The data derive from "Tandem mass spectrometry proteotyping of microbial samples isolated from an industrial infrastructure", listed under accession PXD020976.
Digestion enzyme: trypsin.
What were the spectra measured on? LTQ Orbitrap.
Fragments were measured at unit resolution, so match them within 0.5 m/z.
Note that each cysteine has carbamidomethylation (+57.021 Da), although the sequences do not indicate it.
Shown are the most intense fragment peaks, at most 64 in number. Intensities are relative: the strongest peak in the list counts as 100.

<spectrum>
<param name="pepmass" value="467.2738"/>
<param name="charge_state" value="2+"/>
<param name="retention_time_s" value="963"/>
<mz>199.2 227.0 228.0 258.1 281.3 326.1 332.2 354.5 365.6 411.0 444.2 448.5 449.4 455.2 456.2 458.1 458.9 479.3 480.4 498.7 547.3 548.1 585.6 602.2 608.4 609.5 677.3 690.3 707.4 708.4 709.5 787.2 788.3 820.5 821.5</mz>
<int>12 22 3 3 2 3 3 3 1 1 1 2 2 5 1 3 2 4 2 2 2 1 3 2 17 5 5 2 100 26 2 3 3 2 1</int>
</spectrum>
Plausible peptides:
1. LLVEFGQK (prob. 99%)
Formula: C44H72N10O12
Calculated mass: 932.5331 Da
Mass error: -0.1 ppm
Explained intensity: 82%
Backbone bonds with an ion: 5 of 7
Residues whose order the peaks leave open: G6-Q7
Fragment annotation: 332.2 y3, 479.3 y4, 608.4 y5, 707.4 y6, 227.0 b2, 326.1 b3, 455.2 b4, 787.2 b7, 258.1 y2-NH3, 199.2 a2, 456.2 b4 isotope, 480.4 y4 isotope, 609.5 y5 isotope, 708.4 y6 isotope